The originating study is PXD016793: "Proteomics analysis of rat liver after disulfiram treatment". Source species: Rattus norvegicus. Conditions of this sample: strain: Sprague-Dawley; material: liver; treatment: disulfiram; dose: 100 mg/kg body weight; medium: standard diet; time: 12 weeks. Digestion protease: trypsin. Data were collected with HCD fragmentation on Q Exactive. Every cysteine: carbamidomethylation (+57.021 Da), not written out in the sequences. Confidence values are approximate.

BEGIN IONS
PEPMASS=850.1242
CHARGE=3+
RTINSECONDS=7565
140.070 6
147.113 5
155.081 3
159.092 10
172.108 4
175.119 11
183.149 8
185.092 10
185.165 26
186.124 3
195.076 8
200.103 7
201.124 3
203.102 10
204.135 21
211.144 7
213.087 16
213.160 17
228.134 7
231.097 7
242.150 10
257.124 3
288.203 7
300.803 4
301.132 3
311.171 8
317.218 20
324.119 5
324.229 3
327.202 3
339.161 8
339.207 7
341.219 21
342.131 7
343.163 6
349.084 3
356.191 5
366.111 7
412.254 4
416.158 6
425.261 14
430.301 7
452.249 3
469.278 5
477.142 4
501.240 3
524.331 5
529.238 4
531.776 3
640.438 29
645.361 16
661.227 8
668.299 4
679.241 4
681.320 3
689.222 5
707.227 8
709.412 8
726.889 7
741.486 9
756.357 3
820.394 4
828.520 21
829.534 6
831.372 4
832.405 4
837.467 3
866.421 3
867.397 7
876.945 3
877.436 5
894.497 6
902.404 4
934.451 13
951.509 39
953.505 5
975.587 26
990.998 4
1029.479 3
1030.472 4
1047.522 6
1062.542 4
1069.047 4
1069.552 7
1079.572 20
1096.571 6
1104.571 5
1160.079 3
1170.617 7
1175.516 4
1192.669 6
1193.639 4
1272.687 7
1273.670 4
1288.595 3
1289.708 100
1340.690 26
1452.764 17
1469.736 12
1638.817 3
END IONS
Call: VLQAGVLDNWYPLQGGQGQVHLR [90%]
Mods: none
Chemical formula: C115H178N34O32
Error: +6.3 ppm
Intensity explained: 53%
Bond coverage: 19 of 22
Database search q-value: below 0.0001
Species: Rattus norvegicus
Neutral mass: 2547.351 Da
Interpreted peaks: 175.119 = y1, 288.203 = y2, 425.261 = y3, 524.331 = y4, 709.412 = y6, 837.467 = y7, 894.497 = y8, 951.509 = y9, 1079.572 = y10, 1192.669 = y11, 1289.708 = y12, 645.361 = y12(2+), 1452.764 = y13, 726.889 = y13(2+), 876.945 = y15(2+), 934.451 = y16(2+), 990.998 = y17(2+), 1069.047 = y19(2+), 1104.571 = y20(2+), 213.160 = b2, 341.219 = b3, 412.254 = b4, 469.278 = b5, 1096.571 = b10, 1062.542 = y10-17, 531.776 = y10-17(2+), 1272.687 = y12-17, 1160.079 = y21-17(2+), 452.249 = b5-17, 185.165 = a2, 172.108 = internal-QA-28, 183.149 = internal-PL-28, 200.103 = internal-QA, 211.144 = internal-PL, 228.134 = internal-QV, 242.150 = internal-LQ, 257.124 = internal-QAG, 301.132 = internal-NW, 343.163 = internal-LDN, 356.191 = internal-QAGV, 416.158 = internal-DNW, 529.238 = internal-LDNW, 159.092 = Imm-W, 1069.552 = y19(2+) iso1